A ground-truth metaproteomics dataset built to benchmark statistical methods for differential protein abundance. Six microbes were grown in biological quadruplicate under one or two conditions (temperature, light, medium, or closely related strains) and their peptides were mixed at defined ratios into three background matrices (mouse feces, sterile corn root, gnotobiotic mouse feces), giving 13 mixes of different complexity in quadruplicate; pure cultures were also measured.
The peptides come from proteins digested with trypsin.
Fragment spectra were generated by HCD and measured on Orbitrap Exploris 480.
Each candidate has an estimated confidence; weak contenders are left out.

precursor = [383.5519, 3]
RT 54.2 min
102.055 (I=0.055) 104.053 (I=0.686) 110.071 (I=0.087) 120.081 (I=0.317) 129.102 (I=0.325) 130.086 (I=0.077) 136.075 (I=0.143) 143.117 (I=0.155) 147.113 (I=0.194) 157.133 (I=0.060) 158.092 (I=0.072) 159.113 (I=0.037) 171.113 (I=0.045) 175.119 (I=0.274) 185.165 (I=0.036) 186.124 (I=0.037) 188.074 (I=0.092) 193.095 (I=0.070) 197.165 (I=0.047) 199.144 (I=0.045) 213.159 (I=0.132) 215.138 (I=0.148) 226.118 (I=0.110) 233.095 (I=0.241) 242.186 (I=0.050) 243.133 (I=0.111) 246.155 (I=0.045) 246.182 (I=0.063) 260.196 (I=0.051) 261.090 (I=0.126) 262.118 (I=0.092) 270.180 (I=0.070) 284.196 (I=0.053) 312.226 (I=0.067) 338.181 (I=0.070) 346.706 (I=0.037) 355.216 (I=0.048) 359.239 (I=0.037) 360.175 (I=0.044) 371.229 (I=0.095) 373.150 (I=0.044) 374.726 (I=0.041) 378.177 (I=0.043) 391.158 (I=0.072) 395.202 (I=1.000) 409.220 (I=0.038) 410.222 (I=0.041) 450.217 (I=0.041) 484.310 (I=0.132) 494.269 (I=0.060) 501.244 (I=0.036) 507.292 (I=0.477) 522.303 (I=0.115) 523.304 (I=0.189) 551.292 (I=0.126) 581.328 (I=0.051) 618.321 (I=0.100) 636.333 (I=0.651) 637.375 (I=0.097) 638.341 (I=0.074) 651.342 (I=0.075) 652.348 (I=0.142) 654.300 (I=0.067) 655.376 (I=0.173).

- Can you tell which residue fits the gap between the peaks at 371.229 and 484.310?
  The spacing of 113.081 matches leucine or isoleucine (L/I), whose residue mass is 113.084.

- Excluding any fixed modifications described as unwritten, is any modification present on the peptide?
  Nope.

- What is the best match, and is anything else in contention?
  KLEINGVGYR
Probability correct: 0.99

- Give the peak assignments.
  - 175.119: y1
- 338.181: y2
- 395.202: y3
- 494.269: y4
- 551.292: y5
- 242.186: b2
- 371.229: b3
- 484.310: b4
- 655.376: b6
- 158.092: y1-NH3
- 378.177: y3-NH3
- 581.328: b5-NH3
- 102.055: immonium E
- 136.075: immonium Y

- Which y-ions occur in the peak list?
  y1, y2, y3, y4 and y5.